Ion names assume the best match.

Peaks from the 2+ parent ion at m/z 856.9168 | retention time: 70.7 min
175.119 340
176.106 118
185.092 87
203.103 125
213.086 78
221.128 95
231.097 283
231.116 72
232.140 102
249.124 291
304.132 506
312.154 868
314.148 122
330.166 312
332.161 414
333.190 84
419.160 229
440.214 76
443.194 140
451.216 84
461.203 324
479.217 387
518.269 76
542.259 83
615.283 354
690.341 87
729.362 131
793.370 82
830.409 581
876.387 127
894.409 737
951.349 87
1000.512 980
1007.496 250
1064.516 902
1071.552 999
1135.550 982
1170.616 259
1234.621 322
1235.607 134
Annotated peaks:
| m/z | ion |
|---|---|
| 175.119 | y_1 +R |
| 232.140 | y_2 +G |
| 333.190 | y_3 +T |
| 518.269 | y_5 +GQ |
| 793.370 | y_7 +QM[+15.9949] |
| 894.409 | y_8 +T |
| 1007.496 | y_9 +I |
| 1064.516 | y_10 +G |
| 1135.550 | y_11 +A |
| 1234.621 | y_12 +V |
| 249.124 | b_2 +FT |
| 479.217 | b_4 +TE |
| 729.362 | y_7-CH4SO |
| 830.409 | y_8-CH4SO |
| 1000.512 | y_10-CH4SO |
| 1071.552 | y_11-CH4SO |
| 1170.616 | y_12-CH4SO |
| 231.116 | b_2-H2O |
| 332.161 | b_3-H2O |
| 461.203 | b_4-H2O |
| 221.128 | a_2 |
| 451.216 | a_4 |
| 185.092 | int TT-H2O |
| 203.103 | int TT |
| 213.086 | int TE-H2O |
| 231.097 | int TE |
| 312.154 | int TEV-H2O |
| 330.166 | int TEV |
Plausible peptides:
1) FTTEVAGITQM[+15.9949]GQTGR (prob. 0.99)
Formula: C71H117N21O26S; Mass error: -0.5 ppm; Share of listed intensity explained: 83%; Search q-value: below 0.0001; From protein: NADH-quinone oxidoreductase (nuoG, Q5LPS5); Residues: 167-182; Species: Ruegeria pomeroyi; Precursor neutral mass: 1711.819 Da

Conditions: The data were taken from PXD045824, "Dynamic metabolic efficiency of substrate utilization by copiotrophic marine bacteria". The study covers Alteromonas macleodii and Ruegeria pomeroyi DSS-3. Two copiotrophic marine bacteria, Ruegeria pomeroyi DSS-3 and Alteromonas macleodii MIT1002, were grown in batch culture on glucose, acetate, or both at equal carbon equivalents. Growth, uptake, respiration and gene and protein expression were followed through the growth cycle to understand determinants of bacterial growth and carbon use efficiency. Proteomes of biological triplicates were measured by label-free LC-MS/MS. Recorded for this sample: strain: DSS-3; material: cells; medium: acetate. Enzyme: trypsin. Spectra from Orbitrap Fusion.